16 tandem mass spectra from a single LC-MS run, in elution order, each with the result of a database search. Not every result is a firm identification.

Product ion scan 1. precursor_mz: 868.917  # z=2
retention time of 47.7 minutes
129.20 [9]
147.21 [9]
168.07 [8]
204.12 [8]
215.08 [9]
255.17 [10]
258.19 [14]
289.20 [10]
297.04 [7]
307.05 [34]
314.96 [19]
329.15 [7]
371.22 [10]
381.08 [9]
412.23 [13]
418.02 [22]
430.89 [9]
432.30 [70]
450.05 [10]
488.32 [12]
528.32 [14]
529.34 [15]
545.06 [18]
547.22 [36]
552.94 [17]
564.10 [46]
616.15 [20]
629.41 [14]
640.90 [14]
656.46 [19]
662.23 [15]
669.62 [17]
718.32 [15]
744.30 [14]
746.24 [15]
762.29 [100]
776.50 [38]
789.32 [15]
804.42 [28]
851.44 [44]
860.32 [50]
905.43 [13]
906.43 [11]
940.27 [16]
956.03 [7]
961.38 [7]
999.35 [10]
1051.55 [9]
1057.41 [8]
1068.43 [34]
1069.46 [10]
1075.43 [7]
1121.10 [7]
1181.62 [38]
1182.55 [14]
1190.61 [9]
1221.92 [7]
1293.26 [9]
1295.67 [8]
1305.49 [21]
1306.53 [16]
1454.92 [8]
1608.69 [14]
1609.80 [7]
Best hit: KGPC[Carbamidomethyl]IIYNEDN[Deamidated]GVTR
Match probability: 0.99
Fragment annotation: 168.07 is b2-H2O | 255.17 is a3 | 258.19 is y2-H2O | 432.30 is y4 | 528.32 is a5 | 529.34 is y5-H2O or b9-H2O^2+ | 547.22 is y5 | 662.23 is y6 | 776.50 is y13^2+ | 860.32 is prec-H2O^2+ | 905.43 is y8 | 1057.41 is b9-H2O | 1068.43 is y9 | 1069.46 is y9 isotope | 1075.43 is b9 | 1181.62 is y10 | 1182.55 is y10 isotope | 1190.61 is b10 | 1305.49 is b11 | 1306.53 is b11 isotope | 1454.92 is y12 | 1608.69 is y14 | 1609.80 is y14 isotope

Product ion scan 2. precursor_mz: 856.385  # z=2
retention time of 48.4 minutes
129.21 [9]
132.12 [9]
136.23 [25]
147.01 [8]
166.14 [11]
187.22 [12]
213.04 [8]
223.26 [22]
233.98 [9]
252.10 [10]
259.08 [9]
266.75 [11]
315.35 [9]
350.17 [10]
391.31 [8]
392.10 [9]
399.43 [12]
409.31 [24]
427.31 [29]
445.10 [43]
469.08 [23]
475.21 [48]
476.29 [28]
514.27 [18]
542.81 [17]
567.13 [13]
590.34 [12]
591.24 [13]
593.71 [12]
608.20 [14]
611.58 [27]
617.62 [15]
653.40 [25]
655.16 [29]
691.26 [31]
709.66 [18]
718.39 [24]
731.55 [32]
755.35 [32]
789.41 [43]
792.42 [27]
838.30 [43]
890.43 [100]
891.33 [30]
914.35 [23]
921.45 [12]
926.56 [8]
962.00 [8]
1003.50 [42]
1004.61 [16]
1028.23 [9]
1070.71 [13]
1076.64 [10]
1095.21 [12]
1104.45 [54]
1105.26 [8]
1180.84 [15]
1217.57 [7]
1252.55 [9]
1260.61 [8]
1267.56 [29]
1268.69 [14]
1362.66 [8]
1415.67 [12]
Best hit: [Acetyl]-ESGEYTITAENPSGSK
Match probability: 0.70
Fragment annotation: 147.01 is y1 | 259.08 is b2 | 445.10 is b4 | 475.21 is y5 | 590.34 is b5-H2O | 591.24 is b5-NH3 | 608.20 is b5 | 691.26 is b6-H2O | 718.39 is y7 | 789.41 is y8 | 890.43 is y9 | 891.33 is y9 isotope | 1003.50 is y10 | 1004.61 is y10 isotope | 1104.45 is y11 | 1105.26 is y11 isotope | 1267.56 is y12 | 1268.69 is y12 isotope

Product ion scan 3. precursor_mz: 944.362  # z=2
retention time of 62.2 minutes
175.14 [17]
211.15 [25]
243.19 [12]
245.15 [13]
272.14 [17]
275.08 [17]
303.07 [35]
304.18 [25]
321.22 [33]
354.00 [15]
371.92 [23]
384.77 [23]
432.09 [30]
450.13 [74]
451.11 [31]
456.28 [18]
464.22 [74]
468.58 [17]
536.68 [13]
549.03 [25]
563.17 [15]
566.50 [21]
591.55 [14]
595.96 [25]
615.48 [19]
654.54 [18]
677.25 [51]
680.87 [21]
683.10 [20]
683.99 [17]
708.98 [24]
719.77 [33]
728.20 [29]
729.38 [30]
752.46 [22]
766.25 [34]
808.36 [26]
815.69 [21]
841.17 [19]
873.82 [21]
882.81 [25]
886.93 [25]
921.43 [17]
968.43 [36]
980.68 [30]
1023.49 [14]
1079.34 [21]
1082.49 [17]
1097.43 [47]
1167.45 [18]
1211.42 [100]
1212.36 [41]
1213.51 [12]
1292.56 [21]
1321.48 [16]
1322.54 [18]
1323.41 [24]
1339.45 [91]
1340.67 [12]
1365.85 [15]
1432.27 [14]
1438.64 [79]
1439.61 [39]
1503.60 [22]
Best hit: [Acetyl]-MM[Oxidation]EVQNEC[Carbamidomethyl]MNVC[Carbamidomethyl]ER
Match probability: 0.55
Runners-up: [Acetyl]-M[Oxidation]MEVQNEC[Carbamidomethyl]MNVC[Carbamidomethyl]ER - 0.25
Fragment annotation, assuming the first: 175.14 is y1 | 303.07 is b2-H2O | 304.18 is y2 | 321.22 is b2 | 432.09 is b3-H2O | 450.13 is b3 | 451.11 is b3 isotope | 464.22 is y3 | 563.17 is y4 | 677.25 is b5 or y5 | 719.77 is y11^2+ | 808.36 is y6 | 968.43 is y7 | 1097.43 is y8 | 1211.42 is y9 | 1212.36 is y9 isotope | 1321.48 is y10-H2O | 1322.54 is y10-NH3 | 1339.45 is y10 | 1438.64 is y11 | 1439.61 is y11 isotope

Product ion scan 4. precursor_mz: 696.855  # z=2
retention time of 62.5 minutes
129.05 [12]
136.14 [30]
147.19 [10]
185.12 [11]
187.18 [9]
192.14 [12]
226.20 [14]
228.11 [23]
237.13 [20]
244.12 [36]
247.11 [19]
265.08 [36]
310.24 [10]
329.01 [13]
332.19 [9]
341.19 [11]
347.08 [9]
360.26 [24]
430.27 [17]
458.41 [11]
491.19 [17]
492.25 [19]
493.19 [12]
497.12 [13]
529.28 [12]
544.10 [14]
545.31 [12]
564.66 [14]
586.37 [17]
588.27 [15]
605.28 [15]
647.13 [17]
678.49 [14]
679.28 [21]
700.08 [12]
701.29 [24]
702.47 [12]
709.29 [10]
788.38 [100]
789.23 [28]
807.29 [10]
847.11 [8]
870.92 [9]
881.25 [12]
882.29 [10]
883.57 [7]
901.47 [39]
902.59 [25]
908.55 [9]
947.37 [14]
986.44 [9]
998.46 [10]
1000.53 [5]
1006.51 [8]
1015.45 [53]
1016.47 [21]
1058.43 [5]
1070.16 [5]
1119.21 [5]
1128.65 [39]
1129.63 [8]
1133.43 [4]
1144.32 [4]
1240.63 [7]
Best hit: YTINISN[Deamidated]GVGEPK
Match probability: 0.98
Fragment annotation: 129.05 is y1-H2O | 147.19 is y1 | 226.20 is y2-H2O | 237.13 is a2 | 244.12 is y2 | 247.11 is b2-H2O | 265.08 is b2 | 360.26 is b3-H2O | 430.27 is y4 | 492.25 is b4 | 529.28 is y5 | 586.37 is y6 | 588.27 is b5-NH3 | 605.28 is b5 | 701.29 is y7 | 702.47 is y7 isotope | 788.38 is y8 | 789.23 is y8 isotope | 807.29 is b7 | 883.57 is y9-H2O | 901.47 is y9 | 902.59 is y9 isotope | 998.46 is y10-NH3 | 1015.45 is y10 | 1016.47 is y10 isotope | 1128.65 is y11 | 1129.63 is y11 isotope

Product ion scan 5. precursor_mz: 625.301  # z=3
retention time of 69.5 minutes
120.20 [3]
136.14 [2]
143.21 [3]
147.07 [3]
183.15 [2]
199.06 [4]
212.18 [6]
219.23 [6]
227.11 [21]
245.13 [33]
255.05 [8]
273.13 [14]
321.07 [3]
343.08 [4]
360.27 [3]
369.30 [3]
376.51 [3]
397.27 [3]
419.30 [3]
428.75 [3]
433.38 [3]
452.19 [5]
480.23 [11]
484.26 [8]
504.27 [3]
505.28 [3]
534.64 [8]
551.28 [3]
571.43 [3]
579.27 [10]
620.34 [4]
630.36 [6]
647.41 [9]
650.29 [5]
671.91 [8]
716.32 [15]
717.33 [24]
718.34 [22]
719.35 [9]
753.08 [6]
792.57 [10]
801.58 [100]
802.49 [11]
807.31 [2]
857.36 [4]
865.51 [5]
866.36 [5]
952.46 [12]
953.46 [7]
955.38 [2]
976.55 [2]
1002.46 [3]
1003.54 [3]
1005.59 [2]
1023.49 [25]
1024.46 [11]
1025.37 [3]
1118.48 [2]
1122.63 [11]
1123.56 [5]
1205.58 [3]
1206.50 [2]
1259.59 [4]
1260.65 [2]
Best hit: [Acetyl]-TEPNMHVASFAYSHIK
Match probability: 0.85
Fragment annotation: 120.20 is imm. F | 136.14 is imm. Y | 147.07 is y1 | 245.13 is a2 | 255.05 is b2-H2O | 273.13 is b2 | 397.27 is y3 | 433.38 is y7^2+ | 534.64 is y14^3+ | 647.41 is y5 | 718.34 is y6 | 719.35 is y6 isotope | 753.08 is y13^2+ | 792.57 is y14-H2O^2+ | 801.58 is y14^2+ | 865.51 is y7 | 952.46 is y8 | 953.46 is y8 isotope | 1023.49 is y9 | 1024.46 is y9 isotope | 1122.63 is y10 | 1123.56 is y10 isotope | 1259.59 is y11 | 1260.65 is y11 isotope

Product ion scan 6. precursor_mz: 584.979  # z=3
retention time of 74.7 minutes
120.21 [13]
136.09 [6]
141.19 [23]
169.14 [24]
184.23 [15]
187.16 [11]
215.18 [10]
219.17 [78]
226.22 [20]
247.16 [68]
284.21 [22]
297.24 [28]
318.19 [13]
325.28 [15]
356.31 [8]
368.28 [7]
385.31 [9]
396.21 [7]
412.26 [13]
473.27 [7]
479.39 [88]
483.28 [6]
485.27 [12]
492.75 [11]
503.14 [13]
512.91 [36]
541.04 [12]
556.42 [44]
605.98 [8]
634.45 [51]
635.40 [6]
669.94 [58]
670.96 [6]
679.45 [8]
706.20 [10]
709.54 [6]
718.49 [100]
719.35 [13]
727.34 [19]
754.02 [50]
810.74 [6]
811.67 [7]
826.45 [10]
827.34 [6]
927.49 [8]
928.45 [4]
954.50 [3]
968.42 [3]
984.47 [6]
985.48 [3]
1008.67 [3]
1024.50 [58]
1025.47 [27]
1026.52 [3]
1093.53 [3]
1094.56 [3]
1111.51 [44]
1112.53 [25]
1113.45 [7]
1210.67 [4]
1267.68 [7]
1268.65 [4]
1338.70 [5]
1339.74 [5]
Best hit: VFAPAGVSPTVM[Carbamidomethyl]NLHR
Match probability: 0.45
Runners-up: VFAPAGVSPTVMNLH[Carbamidomethyl]R - 0.25
Fragment annotation, assuming the first: 120.21 is imm. F | 219.17 is a2 | 247.16 is b2 | 318.19 is b3 | 356.31 is b8-H2O^2+ | 479.39 is y13^3+ | 503.14 is y14^3+ | 512.91 is y8^2+ | 556.42 is y9^2+ | 605.98 is y10^2+ | 634.45 is y11^2+ | 669.94 is y12^2+ | 709.54 is y13-H2O^2+ | 718.49 is y13^2+ | 727.34 is y5 | 754.02 is y14^2+ | 826.45 is y6 or b9 | 927.49 is y7 or b10 | 1024.50 is y8 | 1025.47 is y8 isotope | 1093.53 is y9-H2O | 1111.51 is y9 | 1112.53 is y9 isotope | 1210.67 is y10 | 1267.68 is y11 | 1268.65 is y11 isotope | 1338.70 is y12 | 1339.74 is y12 isotope

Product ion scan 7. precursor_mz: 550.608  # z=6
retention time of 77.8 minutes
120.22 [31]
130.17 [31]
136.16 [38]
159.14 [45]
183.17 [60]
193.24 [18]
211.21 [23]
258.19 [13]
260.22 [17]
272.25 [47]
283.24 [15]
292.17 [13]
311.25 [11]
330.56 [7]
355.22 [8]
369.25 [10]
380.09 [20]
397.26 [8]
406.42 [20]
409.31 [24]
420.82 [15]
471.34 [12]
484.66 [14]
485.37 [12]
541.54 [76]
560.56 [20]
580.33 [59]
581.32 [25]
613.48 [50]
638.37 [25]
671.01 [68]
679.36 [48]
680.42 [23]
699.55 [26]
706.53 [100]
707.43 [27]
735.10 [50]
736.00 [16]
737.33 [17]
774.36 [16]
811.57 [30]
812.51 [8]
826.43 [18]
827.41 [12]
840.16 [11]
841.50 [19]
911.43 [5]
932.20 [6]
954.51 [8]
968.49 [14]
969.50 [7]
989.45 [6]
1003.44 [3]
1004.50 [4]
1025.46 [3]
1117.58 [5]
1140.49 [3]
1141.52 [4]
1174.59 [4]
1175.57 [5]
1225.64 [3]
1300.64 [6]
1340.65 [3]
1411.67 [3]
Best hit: no peptide assigned

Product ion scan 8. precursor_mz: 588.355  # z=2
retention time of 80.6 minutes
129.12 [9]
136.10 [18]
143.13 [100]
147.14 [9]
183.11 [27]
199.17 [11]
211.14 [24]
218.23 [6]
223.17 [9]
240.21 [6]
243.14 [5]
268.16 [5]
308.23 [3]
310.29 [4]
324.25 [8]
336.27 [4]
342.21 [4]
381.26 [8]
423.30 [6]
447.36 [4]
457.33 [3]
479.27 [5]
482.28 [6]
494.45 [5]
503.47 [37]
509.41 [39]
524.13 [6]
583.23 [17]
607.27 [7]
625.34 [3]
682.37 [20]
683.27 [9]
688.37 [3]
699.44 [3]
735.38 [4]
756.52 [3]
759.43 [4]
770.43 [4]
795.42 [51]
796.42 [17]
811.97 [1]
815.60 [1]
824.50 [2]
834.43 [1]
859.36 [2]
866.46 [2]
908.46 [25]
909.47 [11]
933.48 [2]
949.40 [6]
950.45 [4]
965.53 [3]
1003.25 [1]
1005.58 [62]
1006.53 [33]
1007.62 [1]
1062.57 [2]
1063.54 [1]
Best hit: LPK[Acetyl]IVTTYAK
Match probability: 0.90
Fragment annotation: 129.12 is y1-H2O | 136.10 is imm. Y | 147.14 is y1 | 183.11 is a2 | 211.14 is b2 | 218.23 is y2 | 482.28 is y4 | 494.45 is b4 | 583.23 is y5 | 682.37 is y6 | 683.27 is y6 isotope | 795.42 is y7 | 796.42 is y7 isotope | 965.53 is y8

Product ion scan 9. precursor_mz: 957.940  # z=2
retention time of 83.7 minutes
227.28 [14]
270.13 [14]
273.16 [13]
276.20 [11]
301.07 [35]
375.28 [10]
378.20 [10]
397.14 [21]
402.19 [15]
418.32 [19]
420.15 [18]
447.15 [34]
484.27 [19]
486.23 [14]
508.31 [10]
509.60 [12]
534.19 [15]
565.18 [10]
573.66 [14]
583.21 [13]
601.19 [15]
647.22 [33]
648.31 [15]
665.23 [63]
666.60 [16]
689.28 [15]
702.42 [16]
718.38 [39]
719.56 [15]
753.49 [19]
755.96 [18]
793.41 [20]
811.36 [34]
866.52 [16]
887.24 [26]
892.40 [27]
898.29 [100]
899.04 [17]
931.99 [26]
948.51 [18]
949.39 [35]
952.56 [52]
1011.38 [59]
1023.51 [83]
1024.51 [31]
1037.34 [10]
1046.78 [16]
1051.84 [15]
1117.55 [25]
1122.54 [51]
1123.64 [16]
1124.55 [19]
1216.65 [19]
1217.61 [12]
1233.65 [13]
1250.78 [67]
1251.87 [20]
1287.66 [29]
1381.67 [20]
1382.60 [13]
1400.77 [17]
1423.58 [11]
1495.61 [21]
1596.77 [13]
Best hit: [Acetyl]-M[Oxidation]ETNMQVASFAYSHIK
Match probability: 0.75
Fragment annotation: 301.07 is b2-H2O | 397.14 is y3 | 402.19 is b3-H2O | 420.15 is b3 | 484.27 is y4 | 534.19 is b4 | 647.22 is y5 or b5-H2O | 665.23 is b5 | 718.38 is y6 | 719.56 is y6 isotope | 793.41 is b6 | 892.40 is b7 | 949.39 is prec-H2O^2+ | 952.56 is y8 | 1023.51 is y9 | 1024.51 is y9 isotope | 1122.54 is y10 | 1123.64 is y10 isotope | 1233.65 is y11-NH3 | 1250.78 is y11 | 1251.87 is y11 isotope | 1381.67 is y12 | 1382.60 is y12 isotope | 1495.61 is y13 | 1596.77 is y14

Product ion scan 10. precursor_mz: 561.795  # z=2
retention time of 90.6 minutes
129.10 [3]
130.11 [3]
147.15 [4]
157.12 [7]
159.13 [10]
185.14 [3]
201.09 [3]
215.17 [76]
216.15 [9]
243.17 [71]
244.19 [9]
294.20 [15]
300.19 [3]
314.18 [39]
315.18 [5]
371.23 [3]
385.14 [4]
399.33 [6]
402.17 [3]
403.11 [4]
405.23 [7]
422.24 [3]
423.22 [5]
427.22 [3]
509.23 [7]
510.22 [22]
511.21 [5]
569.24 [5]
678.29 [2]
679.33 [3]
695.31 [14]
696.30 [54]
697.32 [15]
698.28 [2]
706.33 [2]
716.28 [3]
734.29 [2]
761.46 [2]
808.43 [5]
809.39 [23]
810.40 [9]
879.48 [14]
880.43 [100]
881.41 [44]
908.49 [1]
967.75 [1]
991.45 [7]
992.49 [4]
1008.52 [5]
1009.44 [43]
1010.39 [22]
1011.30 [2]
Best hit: IEAIWSQ[Deamidated]FK
Match probability: 0.98
Fragment annotation: 129.10 is y1-H2O | 147.15 is y1 | 159.13 is imm. W | 215.17 is a2 | 243.17 is b2 | 294.20 is y2 | 314.18 is b3 | 399.33 is a4 | 423.22 is y3 | 427.22 is b4 | 510.22 is y4 | 511.21 is y4 isotope | 678.29 is y5-H2O | 679.33 is y5-NH3 | 696.30 is y5 | 697.32 is y5 isotope | 809.39 is y6 | 810.40 is y6 isotope | 880.43 is y7 | 881.41 is y7 isotope | 991.45 is y8-H2O | 1009.44 is y8 | 1010.39 is y8 isotope

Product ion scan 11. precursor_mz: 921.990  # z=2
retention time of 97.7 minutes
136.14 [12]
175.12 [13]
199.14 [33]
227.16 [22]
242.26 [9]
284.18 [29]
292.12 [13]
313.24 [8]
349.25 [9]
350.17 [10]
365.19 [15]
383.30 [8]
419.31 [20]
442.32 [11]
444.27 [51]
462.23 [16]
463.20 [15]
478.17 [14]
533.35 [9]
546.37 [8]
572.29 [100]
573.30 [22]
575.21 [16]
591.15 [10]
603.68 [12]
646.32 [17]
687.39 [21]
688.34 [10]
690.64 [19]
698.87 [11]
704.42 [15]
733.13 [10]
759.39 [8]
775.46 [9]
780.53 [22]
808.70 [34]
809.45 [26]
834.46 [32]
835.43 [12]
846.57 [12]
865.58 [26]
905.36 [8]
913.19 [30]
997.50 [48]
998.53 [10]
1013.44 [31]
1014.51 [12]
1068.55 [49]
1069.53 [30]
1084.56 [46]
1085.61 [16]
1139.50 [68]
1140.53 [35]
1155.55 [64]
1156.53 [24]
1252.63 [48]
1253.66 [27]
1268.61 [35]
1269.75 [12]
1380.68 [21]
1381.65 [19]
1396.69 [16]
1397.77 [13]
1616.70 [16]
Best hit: no confident match

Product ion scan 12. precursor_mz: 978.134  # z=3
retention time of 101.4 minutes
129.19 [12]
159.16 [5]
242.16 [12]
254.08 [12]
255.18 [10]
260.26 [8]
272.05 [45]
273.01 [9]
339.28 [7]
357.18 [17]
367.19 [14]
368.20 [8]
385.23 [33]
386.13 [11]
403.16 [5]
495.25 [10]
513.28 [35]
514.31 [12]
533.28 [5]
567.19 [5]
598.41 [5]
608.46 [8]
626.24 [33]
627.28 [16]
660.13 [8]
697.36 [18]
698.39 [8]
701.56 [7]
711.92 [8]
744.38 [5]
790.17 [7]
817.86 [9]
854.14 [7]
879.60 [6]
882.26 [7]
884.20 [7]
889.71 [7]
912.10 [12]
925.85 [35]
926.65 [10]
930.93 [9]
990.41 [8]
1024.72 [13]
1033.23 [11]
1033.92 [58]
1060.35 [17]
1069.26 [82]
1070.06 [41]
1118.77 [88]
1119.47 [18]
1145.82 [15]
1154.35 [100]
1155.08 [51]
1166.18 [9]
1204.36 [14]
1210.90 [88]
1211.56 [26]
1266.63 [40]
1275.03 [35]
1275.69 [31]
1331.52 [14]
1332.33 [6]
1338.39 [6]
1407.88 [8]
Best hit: [Acetyl]-NDLQLAVASESENLSDAEERC[Carbamidomethyl]EGLIK
Match probability: 0.60
Fragment annotation: 129.19 is y1-H2O or a1 | 242.16 is y2-H2O | 254.08 is b2-H2O | 260.26 is y2 | 272.05 is b2 | 357.18 is a3 | 367.19 is b3-H2O | 385.23 is b3 | 386.13 is b3 isotope | 495.25 is b4-H2O | 513.28 is b4 | 514.31 is b4 isotope | 567.19 is y9^2+ | 598.41 is a5 | 608.46 is b5-H2O | 626.24 is b5 | 627.28 is b5 isotope | 697.36 is b6 | 817.86 is y14^2+ | 925.85 is y16^2+ | 990.41 is y17^2+ | 1024.72 is y18-H2O^2+ | 1033.92 is y18^2+ | 1069.26 is y19^2+ | 1118.77 is y20^2+ | 1154.35 is y21^2+ | 1204.36 is y10 | 1210.90 is y22^2+ | 1275.03 is y23^2+ | 1331.52 is y24^2+

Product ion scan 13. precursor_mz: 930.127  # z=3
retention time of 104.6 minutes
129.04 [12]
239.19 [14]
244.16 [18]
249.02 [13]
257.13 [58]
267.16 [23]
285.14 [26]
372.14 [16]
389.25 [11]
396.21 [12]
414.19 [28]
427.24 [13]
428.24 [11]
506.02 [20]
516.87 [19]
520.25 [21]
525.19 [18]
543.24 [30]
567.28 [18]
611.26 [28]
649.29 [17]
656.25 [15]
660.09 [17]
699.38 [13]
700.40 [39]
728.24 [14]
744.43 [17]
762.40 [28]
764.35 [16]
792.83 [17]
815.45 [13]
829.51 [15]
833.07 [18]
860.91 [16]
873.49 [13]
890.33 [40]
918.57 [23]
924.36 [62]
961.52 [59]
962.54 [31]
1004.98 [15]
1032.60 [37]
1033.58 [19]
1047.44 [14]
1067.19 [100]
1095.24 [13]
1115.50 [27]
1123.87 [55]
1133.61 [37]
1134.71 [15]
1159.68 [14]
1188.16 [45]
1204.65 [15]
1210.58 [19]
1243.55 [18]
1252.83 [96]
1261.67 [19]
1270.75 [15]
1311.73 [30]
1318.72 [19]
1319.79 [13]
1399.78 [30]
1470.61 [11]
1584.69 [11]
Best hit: [Acetyl]-ELEEISERLEEAGGATAAQIEMNKK
Match probability: 0.25
Fragment annotation: 257.13 is a2 | 267.16 is b2-H2O | 285.14 is b2 | 372.14 is y3-NH3 or b6^2+ | 389.25 is y3 | 396.21 is b3-H2O | 414.19 is b3 | 516.87 is y9^2+ | 520.25 is y4 | 525.19 is b4-H2O | 543.24 is b4 | 567.28 is y10^2+ | 649.29 is y5 | 656.25 is b5 | 660.09 is y13^2+ | 700.40 is b11^2+ | 744.43 is y6-H2O | 762.40 is y6 | 764.35 is b13^2+ | 792.83 is b14^2+ or y22^3+ | 815.45 is y16-H2O^2+ | 873.49 is y7-NH3 or y24^3+ | 890.33 is y7 | 924.36 is prec-H2O^3+ | 961.52 is y8 | 962.54 is y8 isotope | 1004.98 is b19-H2O^2+ | 1032.60 is y9 | 1033.58 is y9 isotope | 1067.19 is y20^2+ | 1123.87 is y21^2+ | 1133.61 is y10 | 1134.71 is y10 isotope | 1188.16 is y22^2+ | 1204.65 is y11 | 1252.83 is y23^2+ | 1261.67 is y12 | 1270.75 is b10 | 1318.72 is y13 | 1319.79 is y13 isotope | 1399.78 is b11 | 1470.61 is b12 | 1584.69 is b14

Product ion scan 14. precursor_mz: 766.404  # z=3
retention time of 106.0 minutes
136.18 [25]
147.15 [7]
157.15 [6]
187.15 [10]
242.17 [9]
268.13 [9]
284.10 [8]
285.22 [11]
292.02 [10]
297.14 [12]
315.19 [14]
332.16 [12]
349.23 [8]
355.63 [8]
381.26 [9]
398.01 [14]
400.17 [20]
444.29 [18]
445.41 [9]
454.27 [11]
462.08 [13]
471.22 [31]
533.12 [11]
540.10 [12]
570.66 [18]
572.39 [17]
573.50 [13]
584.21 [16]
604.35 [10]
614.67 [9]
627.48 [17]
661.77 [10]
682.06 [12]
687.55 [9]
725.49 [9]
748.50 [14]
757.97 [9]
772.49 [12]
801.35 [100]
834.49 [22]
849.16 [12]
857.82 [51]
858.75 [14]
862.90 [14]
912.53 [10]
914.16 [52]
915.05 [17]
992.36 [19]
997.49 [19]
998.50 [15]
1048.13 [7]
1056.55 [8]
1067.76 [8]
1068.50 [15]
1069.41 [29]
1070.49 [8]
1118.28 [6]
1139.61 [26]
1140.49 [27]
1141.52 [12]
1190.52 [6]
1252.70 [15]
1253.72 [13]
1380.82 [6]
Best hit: ADQK[Formyl]LLGYQLAAYFDKPTAR
Match probability: 0.90
Fragment annotation: 136.18 is imm. Y | 157.15 is y1-H2O | 187.15 is b2 | 297.14 is b3-H2O | 315.19 is b3 | 349.23 is b6^2+ | 444.29 is y4 | 454.27 is b4-NH3 | 471.22 is b4 | 572.39 is y5 | 584.21 is b5 | 661.77 is y17^3+ | 682.06 is y12-H2O^2+ | 687.55 is y6 | 772.49 is y13^2+ | 801.35 is y14^2+ | 834.49 is y7 | 857.82 is y15^2+ | 914.16 is y16^2+ | 992.36 is y17^2+ | 997.49 is y8 | 998.50 is y8 isotope | 1056.55 is y18^2+ | 1068.50 is y9 | 1139.61 is y10 | 1252.70 is y11 | 1253.72 is y11 isotope | 1380.82 is y12

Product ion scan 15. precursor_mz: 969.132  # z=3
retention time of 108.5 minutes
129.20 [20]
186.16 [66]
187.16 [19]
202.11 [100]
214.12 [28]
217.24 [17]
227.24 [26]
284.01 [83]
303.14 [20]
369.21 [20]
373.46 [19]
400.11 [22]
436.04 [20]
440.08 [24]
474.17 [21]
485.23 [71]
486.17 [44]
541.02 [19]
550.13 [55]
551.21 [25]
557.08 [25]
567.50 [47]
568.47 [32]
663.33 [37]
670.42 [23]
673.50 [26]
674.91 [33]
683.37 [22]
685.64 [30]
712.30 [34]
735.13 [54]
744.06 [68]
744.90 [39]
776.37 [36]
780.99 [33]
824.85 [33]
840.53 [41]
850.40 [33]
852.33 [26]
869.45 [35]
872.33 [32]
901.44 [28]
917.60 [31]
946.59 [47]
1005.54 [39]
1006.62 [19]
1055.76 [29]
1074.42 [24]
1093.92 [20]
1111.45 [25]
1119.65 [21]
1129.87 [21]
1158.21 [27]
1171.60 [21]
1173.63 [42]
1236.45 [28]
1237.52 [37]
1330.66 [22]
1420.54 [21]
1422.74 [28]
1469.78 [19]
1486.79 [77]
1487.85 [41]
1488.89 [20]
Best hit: unidentified

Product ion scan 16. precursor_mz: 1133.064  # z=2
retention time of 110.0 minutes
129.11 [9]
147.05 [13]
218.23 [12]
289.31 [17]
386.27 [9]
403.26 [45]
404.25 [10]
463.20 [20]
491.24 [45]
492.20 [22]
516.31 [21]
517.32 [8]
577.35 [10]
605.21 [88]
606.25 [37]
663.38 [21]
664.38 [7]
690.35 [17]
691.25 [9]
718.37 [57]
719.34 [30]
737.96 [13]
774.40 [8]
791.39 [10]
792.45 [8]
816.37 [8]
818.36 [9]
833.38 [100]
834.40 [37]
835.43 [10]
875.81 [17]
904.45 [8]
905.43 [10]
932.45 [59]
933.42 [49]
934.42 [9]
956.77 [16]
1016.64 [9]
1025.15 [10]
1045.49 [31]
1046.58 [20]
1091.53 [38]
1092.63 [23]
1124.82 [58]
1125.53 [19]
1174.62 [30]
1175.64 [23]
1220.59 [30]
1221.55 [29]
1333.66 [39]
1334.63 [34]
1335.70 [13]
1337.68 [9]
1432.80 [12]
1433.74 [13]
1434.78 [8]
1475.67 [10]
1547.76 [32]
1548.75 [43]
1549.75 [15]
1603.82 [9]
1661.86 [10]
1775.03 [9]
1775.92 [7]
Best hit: unassigned

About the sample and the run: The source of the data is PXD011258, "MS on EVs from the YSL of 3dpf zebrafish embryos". The sample under study is from Danio rerio. Conditions of this sample: material: extracellular vesicles. Proteolytic enzyme: trypsin. Instrument: LTQ Orbitrap; fragmentation: HCD. The fragment scans are low resolution (about ±0.5 m/z).